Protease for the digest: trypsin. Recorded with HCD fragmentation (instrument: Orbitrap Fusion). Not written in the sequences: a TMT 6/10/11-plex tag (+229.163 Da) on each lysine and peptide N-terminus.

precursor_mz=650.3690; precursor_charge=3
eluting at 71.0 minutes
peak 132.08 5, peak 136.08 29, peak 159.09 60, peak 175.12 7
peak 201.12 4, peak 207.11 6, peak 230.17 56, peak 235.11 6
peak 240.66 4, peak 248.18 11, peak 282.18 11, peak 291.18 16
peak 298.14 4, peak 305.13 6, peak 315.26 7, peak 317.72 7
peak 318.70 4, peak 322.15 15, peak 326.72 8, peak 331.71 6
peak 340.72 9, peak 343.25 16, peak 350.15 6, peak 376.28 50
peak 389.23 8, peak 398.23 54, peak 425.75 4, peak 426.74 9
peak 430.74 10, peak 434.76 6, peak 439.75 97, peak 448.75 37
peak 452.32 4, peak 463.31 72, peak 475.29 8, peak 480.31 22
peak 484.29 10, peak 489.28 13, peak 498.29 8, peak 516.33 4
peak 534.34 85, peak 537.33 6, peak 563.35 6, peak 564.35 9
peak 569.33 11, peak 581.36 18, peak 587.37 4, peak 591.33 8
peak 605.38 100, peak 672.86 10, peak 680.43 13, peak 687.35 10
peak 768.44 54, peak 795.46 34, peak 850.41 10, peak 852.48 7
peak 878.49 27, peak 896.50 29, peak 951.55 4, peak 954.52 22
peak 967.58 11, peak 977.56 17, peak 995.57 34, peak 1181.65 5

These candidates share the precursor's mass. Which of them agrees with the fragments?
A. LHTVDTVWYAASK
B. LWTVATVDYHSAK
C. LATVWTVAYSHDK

A
Totals of matched b and y ions: 22 for A, 3 for B and 2 for C.

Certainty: 99%
What each peak is: 136.08 (immonium Y), 159.09 (immonium W), 201.12 (int TV), 207.11 (int YA-CO), 230.17 (tag ion), 235.11 (int YA), 240.66 (b2^2), 282.18 (b3-H2O^2), 291.18 (b3^2), 315.26 (a1), 322.15 (int WY-CO), 331.71 (b4-H2O^2), 340.72 (b4^2), 343.25 (b1), 350.15 (int WY), 376.28 (y1), 389.23 (b5-H2O^2), 398.23 (b5^2), 439.75 (b6-H2O^2), 448.75 (b6^2), 452.32 (a2), 463.31 (y2), 480.31 (b2), 489.28 (b7-H2O^2), 498.29 (b7^2), 516.33 (y3-H2O), 534.34 (y3), 563.35 (b3-H2O), 581.36 (b3), 587.37 (y4-H2O), 591.33 (b8^2), 605.38 (y4), 672.86 (b9^2), 680.43 (b4), 768.44 (y5), 795.46 (b5), 878.49 (b6-H2O), 896.50 (b6), 954.52 (y6), 967.58 (a7), 977.56 (b7-H2O), 995.57 (b7), 1181.65 (b8)